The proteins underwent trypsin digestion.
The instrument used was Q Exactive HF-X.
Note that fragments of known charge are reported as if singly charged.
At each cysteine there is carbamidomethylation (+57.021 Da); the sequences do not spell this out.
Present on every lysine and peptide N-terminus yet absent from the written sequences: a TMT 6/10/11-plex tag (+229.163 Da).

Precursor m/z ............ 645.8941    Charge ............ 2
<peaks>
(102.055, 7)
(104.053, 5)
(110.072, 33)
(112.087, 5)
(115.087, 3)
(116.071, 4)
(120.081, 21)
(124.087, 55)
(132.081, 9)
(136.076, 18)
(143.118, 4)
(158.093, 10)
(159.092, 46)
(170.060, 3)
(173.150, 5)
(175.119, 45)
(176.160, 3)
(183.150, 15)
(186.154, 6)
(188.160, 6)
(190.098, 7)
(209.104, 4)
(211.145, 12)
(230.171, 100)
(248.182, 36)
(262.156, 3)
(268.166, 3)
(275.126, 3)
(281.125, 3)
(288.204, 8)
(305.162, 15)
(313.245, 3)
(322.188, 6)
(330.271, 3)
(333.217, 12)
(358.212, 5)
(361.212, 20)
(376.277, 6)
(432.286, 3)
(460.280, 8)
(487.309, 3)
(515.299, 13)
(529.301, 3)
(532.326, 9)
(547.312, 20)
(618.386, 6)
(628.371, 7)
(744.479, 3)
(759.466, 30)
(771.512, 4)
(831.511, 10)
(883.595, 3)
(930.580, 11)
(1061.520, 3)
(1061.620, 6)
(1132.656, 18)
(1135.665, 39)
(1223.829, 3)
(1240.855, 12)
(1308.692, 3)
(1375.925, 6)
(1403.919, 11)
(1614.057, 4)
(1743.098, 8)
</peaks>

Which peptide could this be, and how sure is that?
{"MVSVLPIFR": "99%"}

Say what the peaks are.
104.053 = imm M, 112.087 = imm R-17, 120.081 = imm F, 158.093 = y1-17, 175.119 = y1, 230.171 = intact tag, 305.162 = y2-17, 322.188 = y2, 333.217 = a1, 358.212 = internal PIF, 361.212 = b1, 432.286 = a2, 460.280 = b2, 515.299 = y4-17, 529.301 = b3-18, 532.326 = y4, 547.312 = b3, 628.371 = b4-18, 744.479 = y6, 759.466 = b5, 831.511 = y7, 930.580 = y8

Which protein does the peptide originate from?
NHL repeat-containing protein 2 (NHLRC2, Q8NBF2), residues 565 to 573.

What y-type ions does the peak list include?
y1, y2, y4, y6, y7 and y8.